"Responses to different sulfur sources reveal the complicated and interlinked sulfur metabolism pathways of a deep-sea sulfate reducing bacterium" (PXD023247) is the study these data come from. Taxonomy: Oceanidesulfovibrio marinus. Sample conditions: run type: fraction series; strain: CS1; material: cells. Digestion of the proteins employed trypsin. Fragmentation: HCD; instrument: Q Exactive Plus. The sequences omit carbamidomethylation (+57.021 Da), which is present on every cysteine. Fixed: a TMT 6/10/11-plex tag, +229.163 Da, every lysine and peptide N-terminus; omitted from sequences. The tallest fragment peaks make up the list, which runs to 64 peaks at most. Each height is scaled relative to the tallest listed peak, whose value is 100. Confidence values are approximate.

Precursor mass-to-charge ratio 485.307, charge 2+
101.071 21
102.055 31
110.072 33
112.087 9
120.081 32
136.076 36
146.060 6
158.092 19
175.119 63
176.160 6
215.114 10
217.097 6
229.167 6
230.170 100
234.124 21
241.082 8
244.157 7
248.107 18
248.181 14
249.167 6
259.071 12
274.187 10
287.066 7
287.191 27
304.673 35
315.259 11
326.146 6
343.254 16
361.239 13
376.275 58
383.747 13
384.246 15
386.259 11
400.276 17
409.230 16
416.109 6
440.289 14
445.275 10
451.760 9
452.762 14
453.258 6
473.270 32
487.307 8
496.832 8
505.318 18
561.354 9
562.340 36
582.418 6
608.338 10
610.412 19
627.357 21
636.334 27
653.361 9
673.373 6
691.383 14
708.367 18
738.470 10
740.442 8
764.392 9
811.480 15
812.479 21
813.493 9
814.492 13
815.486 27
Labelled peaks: 175.119 y1 +R | 627.357 y6 | 343.254 b1 +L | 400.276 b2 +G | 610.412 b4 +PL | 738.470 b5 +Q | 158.092 y1-NH3 | 215.114 y2-NH3 | 315.259 a1 | 582.418 a4 | 101.071 Q immonium | 112.087 R-NH3 immonium | 230.170 whole tag
Sequence: LGPLQGR
Estimated probability: 95%
Mods: only the fixed ones | Theoretical neutral mass: 968.5970 Da | Cleavages seen: 5 of 6